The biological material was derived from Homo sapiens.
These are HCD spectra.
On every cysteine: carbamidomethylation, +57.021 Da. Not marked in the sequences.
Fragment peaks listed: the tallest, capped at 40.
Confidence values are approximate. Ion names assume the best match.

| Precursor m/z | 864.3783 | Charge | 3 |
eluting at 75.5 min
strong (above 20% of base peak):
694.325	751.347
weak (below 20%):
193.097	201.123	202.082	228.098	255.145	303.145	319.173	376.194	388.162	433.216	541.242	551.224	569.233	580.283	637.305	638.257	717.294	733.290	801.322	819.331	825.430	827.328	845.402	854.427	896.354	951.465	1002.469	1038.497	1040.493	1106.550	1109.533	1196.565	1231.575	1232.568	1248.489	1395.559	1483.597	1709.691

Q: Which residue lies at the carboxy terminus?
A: Arginine, i.e. R.

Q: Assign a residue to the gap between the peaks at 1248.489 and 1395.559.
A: gap=147.070; residue=phenylalanine (F); residue mass=147.068

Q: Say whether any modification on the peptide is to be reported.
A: No.

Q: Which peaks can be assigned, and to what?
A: 319.173 (y3 +GSR), 376.194 (y4 +G), 433.216 (y5 +G), 580.283 (y6 +F), 637.305 (y7 +G), 694.325 (y8 +G), 751.347 (y9 +G), 951.465 (y11 +SL), 1038.497 (y12 +S), 1109.533 (y13 +A), 1196.565 (y14 +S), 202.082 (b3 +GGS), 569.233 (b6 +FGY), 819.331 (b8 +SY), 1248.489 (b15), 1395.559 (b16 +F), 388.162 (b5-H2O), 551.224 (b6-H2O), 638.257 (b7-H2O), 801.322 (b8-H2O), 1709.691 (b20-H2O), 541.242 (a6), 201.123 (internal SL)

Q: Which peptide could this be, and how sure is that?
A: GGSFGYSYGGGSGGGFSASSLGGGFGGGSR (confidence 0.99)

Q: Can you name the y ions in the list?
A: y3, y4, y5, y6, y7, y8, y9, y11, y12, y13 and y14.